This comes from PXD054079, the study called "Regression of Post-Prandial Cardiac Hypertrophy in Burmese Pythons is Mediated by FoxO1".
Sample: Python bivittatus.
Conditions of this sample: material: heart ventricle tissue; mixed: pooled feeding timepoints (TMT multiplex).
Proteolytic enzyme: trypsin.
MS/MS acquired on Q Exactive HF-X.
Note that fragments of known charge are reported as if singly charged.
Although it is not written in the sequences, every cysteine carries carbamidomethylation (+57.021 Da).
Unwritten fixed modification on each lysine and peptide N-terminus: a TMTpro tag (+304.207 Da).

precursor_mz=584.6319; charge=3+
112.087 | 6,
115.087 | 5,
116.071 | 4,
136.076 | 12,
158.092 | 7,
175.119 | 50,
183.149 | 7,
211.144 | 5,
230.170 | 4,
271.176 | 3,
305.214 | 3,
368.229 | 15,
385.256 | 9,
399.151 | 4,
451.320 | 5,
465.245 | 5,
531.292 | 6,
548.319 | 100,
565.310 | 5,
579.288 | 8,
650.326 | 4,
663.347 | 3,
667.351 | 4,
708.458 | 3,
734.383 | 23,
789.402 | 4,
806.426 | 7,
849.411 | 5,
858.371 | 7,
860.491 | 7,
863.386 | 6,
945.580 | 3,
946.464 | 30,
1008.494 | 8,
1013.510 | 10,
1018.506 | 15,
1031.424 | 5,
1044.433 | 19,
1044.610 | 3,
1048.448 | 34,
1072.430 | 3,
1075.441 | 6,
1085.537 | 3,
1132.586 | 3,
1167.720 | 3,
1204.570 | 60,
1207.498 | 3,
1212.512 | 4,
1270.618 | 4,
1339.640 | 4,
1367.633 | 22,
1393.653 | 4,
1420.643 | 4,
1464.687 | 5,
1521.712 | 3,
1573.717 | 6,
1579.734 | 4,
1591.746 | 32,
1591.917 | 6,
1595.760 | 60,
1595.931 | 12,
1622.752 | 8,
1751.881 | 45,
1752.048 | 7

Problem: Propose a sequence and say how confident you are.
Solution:
1) CNARPDADYPLR [99%]

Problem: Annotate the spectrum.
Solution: 112.087 imm(R-NH3) | 136.076 imm(Y) | 158.092 y(1)-NH3 | 175.119 y(1) | 183.149 int. PL-CO | 211.144 int. PL | 271.176 y(2)-NH3 | 305.214 whole tag | 368.229 y(3)-NH3 | 385.256 y(3) | 399.151 int. PDAD | 465.245 b(1) | 531.292 y(4)-NH3 | 548.319 y(4) | 579.288 b(2) | 650.326 b(3) | 663.347 y(5) | 734.383 y(6) | 806.426 b(4) | 849.411 y(7) | 946.464 y(8) | 1018.506 b(6) | 1085.537 y(9)-NH3 | 1204.570 b(8) | 1270.618 y(11)-NH3 | 1339.640 a(9) | 1367.633 b(9) | 1464.687 b(10) | 1751.881 prec

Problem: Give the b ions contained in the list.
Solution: b1, b2, b3, b4, b6, b8, b9 and b10.